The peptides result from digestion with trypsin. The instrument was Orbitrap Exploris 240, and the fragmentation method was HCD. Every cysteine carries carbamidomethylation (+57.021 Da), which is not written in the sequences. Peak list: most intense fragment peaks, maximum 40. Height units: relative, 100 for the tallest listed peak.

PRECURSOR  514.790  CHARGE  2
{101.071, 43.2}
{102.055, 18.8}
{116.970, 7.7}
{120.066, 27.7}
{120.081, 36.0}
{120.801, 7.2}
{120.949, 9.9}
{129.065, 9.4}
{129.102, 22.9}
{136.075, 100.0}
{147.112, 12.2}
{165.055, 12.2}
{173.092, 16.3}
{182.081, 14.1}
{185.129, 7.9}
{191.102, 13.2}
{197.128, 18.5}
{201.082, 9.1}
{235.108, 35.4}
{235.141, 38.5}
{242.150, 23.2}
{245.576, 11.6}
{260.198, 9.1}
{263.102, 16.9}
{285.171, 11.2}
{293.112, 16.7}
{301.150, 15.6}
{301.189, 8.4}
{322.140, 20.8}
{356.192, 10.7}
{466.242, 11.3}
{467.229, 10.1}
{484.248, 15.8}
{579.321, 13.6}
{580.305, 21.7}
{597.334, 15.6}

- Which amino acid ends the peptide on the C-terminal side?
  Residue: threonine (T).

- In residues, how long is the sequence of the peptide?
  Residues: 9.

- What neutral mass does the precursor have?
  Using (m/z − 1.00728) × 2, the mass is 1027.565 Da.

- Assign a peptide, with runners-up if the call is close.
  QLQNIIQAT (0.99)

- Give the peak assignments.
  101.071: a(1); 102.055: y(1)-H2O; 120.066: y(1); 173.092: y(2)-H2O; 191.102: y(2); 242.150: b(2); 301.150: y(3)-H2O; 356.192: int(LQN); 466.242: b(4)-H2O; 467.229: b(4)-NH3; 484.248: b(4); 579.321: b(5)-H2O; 580.305: b(5)-NH3; 597.334: b(5)